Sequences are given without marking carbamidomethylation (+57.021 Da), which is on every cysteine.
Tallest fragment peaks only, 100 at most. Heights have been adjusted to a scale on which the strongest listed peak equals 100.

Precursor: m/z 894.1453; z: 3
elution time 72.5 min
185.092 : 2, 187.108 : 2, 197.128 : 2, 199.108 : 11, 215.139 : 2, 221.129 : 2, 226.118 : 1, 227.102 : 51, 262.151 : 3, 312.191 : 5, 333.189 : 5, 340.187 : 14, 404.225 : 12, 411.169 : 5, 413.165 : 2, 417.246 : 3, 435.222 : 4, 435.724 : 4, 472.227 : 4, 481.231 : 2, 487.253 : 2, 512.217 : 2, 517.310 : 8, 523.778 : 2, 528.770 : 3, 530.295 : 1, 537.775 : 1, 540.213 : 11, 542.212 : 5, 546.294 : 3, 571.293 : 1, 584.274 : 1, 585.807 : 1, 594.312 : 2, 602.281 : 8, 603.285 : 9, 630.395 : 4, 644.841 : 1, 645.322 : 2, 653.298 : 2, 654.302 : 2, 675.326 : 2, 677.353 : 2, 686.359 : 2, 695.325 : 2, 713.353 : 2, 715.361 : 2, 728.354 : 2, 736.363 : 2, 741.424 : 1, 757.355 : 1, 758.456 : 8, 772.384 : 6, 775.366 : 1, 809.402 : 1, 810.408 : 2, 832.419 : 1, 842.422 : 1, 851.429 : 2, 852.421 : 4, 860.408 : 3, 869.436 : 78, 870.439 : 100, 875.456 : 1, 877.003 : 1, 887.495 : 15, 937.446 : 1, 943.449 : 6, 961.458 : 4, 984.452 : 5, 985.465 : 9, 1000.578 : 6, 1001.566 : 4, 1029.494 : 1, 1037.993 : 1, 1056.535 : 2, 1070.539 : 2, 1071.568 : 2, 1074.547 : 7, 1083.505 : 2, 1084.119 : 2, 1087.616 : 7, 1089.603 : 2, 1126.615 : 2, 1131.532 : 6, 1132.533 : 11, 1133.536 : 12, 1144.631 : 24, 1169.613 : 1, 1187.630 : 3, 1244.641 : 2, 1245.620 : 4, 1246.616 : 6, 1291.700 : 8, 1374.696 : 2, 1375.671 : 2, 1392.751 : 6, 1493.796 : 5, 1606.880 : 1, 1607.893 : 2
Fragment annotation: b2 (187.108); y2 (262.151); y3 (333.189); y4 (404.225); b9-H2O++ (472.227); b9++ (481.231); y5 (517.310); b10-H2O++ (528.770); b5 (530.295); b10++ (537.775); b11-NH3++ (585.807); b11++ (594.312); y6 (630.395); b12++ (644.841); b6 (645.322); b13-H2O++ (686.359); y7-NH3 (741.424); y7 (758.456); b16-NH3++ (832.419); b8 (860.408); y8 (887.495); b9-H2O (943.449); b9 (961.458); y9 (1000.578); b10-H2O (1056.535); b10 (1074.547); y10 (1087.616); y11-H2O (1126.615); y11 (1144.631); b11-H2O (1169.613); b11 (1187.630); b24-H2O++ (1244.641); y12 (1291.700); y13 (1392.751); y14 (1493.796); y15 (1606.880); y15 isotope (1607.893)
Best candidate: SVNKTDSQTLLTTFGSLEQLIAASR (confidence 99%)
Cleavages seen: 19 of 24
Protein: DNA excision repair protein ERCC-1 (ERCC1, P07992)
Neutral mass: 2679.414 Da

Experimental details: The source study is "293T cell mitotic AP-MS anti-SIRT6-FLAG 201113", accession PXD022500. organism=Homo sapiens. Sample conditions: strain: HEK293T; material: cells; treatment: paclitaxel (mitotic arrest); time: mitosis; medium: DMEM with 10% fetal bovine serum; extract: anti-FLAG immunoprecipitation, in-gel digest. The protease used was trypsin. How were the spectra acquired? On Q Exactive HF, using HCD.